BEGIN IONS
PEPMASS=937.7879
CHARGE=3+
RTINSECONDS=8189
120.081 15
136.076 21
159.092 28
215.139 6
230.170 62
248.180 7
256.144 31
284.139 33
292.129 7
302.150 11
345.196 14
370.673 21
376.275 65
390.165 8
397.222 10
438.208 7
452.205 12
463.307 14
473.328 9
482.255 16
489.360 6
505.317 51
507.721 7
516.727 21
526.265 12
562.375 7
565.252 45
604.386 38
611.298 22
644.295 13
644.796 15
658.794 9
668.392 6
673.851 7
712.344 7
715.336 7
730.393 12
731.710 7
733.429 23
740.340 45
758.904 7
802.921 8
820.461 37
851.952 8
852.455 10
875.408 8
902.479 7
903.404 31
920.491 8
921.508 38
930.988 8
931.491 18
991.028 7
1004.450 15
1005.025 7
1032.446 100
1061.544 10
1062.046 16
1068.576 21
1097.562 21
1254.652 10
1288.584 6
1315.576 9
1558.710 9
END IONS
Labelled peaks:
  376.275 y1 +K(tmt)
  505.317 y2 +E
  604.386 y3 +V
  733.429 y4 +E
  820.461 y5 +S
  921.508 y6 +T
  1068.576 y7 +F
  1254.652 y8 +W
  345.196 b1 +(tmt)-D
  482.255 b2 +H
  611.298 b3 +E
  740.340 b4 +E
  370.673 b4²⁺
  903.404 b5 +Y
  452.205 b5²⁺
  1032.446 b6 +E
  516.727 b6²⁺
  565.252 b7²⁺ +P
  1315.576 b8 +W
  507.721 b6-H2O²⁺
  712.344 a4
  875.408 a5
  1004.450 a6
  256.144 PW-CO internal
  284.139 PW internal
  390.165 YEP internal
  397.222 PWI internal
  526.265 EPWI internal
  120.081 immonium F
  136.076 immonium Y
  159.092 immonium W
  230.170 whole tag
Interpretation: (tmt)-DHEEYEPWIEWFTSEVEK(tmt), almost certain, 99%
Modified residues: a TMT 6/10/11-plex tag on the N-terminus and a TMT 6/10/11-plex tag on K18
Explained intensity: 74%
Cleavages seen: 16 of 17
Order taken from the database: I9-E10

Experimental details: In terms of species, the sample is from Drosophila melanogaster. The study asks how the skeletal muscle proteome of Drosophila changes with age, as part of work on the ubiquitin-conjugating enzyme UBE2D/eff in proteostasis. Thoraces from young (1-week) and old (8-week) male w1118 flies (5 biological replicates each) were TMT-labelled, pooled and fractionated, so every run holds all samples. The sample: run type: fraction series; strain: w1118; material: thorax (skeletal muscle), male; mixed conditions: age 1 week and 8 weeks; fraction: 12. Proteins were digested with trypsin. Spectra were acquired by HCD fragmentation; the instrument was Orbitrap Fusion.